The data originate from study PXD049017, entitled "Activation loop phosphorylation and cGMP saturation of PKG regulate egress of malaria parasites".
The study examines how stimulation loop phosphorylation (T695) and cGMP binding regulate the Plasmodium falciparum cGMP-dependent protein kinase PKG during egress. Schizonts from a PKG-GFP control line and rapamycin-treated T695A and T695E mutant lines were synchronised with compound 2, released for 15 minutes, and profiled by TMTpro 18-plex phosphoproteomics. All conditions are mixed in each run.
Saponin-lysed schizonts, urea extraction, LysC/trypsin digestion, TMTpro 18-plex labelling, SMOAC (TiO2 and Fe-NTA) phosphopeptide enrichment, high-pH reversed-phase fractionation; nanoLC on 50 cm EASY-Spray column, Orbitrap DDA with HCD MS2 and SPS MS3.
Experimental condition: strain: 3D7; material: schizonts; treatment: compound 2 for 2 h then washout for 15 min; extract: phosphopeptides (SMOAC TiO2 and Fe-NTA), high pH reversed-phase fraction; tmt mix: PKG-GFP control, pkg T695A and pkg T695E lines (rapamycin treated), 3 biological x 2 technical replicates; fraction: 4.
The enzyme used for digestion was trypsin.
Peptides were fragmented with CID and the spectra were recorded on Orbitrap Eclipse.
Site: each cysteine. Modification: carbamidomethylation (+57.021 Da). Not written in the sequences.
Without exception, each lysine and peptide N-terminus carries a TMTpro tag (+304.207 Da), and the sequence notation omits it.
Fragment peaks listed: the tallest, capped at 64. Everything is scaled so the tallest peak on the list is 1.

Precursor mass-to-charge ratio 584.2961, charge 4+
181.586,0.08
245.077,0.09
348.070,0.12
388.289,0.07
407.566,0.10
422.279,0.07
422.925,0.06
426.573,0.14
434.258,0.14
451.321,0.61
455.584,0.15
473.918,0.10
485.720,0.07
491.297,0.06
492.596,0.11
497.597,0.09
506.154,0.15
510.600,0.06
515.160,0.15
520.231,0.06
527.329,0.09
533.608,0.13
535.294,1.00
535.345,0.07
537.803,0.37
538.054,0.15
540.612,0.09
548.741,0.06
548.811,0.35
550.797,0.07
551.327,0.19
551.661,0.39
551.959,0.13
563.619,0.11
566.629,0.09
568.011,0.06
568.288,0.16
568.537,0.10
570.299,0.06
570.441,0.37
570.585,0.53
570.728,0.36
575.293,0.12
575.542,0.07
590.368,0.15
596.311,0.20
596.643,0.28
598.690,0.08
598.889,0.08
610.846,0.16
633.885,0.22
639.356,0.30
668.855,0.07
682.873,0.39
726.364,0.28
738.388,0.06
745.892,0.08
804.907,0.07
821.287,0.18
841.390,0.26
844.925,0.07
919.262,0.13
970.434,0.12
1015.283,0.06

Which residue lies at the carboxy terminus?
Lysine [K].

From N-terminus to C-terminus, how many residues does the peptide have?
Its length is 14 residues.

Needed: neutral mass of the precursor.
Subtract 1.00728 from the m/z and multiply the result by 4: 2333.155 Da.

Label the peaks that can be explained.
451.321 is y1, 422.279 is y4++, 610.846 is y7++, 407.566 is y7+++, 639.356 is y8++, 426.573 is y8+++, 682.873 is y9++, 455.584 is y9+++, 804.907 is y11++, 434.258 is b1, 726.364 is b3, 841.390 is b4, 970.434 is b5, 590.368 is y8-H3PO4++, 633.885 is y9-H3PO4++, 738.388 is y10-H2O++

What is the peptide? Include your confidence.
1) EEYDESGPS[Phospho]IVHRK	confident, 98%

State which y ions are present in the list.
y1, y4, y7, y8, y9 and y11.

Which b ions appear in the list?
b1, b3, b4 and b5.

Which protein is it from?
Actin-1 (ACT1, Q8I4X0), residues 361 to 374.